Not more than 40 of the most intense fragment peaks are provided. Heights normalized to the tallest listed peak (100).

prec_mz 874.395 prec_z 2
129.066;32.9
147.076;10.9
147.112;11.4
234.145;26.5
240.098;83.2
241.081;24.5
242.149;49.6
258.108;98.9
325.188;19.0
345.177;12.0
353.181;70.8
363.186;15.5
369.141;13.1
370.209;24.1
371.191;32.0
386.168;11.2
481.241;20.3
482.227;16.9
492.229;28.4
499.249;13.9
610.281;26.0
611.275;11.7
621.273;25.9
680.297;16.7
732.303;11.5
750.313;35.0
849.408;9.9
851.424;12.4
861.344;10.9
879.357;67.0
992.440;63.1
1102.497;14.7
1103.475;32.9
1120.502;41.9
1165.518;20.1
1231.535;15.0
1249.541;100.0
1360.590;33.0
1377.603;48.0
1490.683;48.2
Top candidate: EQLQEQLEEEEESK (0.99)
Modified residues: none; Molecular formula: C71H114N18O33; Calculated mass: 1746.7796 Da; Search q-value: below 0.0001; Order not fixed by the main ion series: E1-Q2
Fragment ions: {"y10": 1249.541, "b2": 258.108, "b2-H2O": 240.098, "b3-H2O": 353.181, "y7": 879.357, "y8": 992.440, "internal-QL": 242.149, "y12": 1490.683, "y11": 1377.603, "y9": 1120.502, "y6": 750.313, "y9-NH3": 1103.475, "b3": 371.191, "y4": 492.229, "y2": 234.145, "b5-H2O": 610.281, "y5": 621.273, "b2-NH3": 241.081, "internal-QLQ": 370.209, "b4-H2O": 481.241, "b4-NH3": 482.227, "y11-H2O 2+": 680.297, "y3": 363.186, "y10-H2O": 1231.535, "y9-H2O": 1102.497, "b4": 499.249, "b7-H2O": 851.424, "y3-H2O": 345.177, "y6-H2O": 732.303, "y1": 147.112, "internal-QEQ": 386.168, "y7-H2O": 861.344}

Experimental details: Source species: Nezara viridula. The sample: material: salivary glands; sex and stage: mature female; extract: soluble protein extract, trypsin digest. The peptides result from digestion with trypsin. The mass spectrometer used for acquisition was Q Exactive Plus.